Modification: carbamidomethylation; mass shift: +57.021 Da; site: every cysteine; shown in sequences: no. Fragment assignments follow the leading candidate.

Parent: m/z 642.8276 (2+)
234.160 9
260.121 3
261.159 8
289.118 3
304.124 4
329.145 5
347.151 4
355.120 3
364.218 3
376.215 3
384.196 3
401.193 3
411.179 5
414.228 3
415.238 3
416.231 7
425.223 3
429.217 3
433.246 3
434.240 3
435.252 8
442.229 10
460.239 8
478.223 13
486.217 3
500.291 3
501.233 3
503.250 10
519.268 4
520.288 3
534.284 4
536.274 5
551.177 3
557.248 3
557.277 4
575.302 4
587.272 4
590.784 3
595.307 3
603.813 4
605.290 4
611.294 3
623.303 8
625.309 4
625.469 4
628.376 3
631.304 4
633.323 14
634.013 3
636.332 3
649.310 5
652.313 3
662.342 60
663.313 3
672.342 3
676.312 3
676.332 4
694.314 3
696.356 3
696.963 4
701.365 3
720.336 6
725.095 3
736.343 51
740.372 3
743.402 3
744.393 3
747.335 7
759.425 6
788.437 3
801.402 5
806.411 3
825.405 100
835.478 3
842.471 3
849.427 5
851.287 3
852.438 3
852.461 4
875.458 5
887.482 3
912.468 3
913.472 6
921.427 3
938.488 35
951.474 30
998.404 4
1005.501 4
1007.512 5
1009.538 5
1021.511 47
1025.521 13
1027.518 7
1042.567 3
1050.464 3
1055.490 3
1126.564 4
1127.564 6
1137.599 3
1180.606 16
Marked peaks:
260.121 → b3
329.145 → b4-H2O
347.151 → b4
442.229 → b5-H2O
460.239 → b5
478.223 → y4
595.307 → a6
605.290 → b6-H2O
623.303 → b6
662.342 → y6
676.332 → b7-H2O
825.405 → y7
938.488 → y8
1007.512 → y9-H2O
1025.521 → y9
1126.564 → y10
Rank 1: SATSIYAISSER
Estimated confidence: near certain
Intensity explained: 37%
Protein: EF-hand calcium-binding domain-containing protein 5 (Efcab5, A0JP43)
Position in protein: 1389-1400
Protein's organism: Mus musculus
Stretches of unproven order: S1-A2, A7-I8, S9-R12
Further peaks fit a co-eluting peptide: FLATISDSATQK, charge 2, m/z 641.33; its peaks: b2 261.159, y3 376.215, y5 534.284, y6 649.310, y7 736.343, y8 849.427, y10 1021.511

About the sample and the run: The sample was prepared from Mus musculus. Sample conditions: method: nanoLC-MS/MS, timsTOF Pro. For digestion, trypsin was used.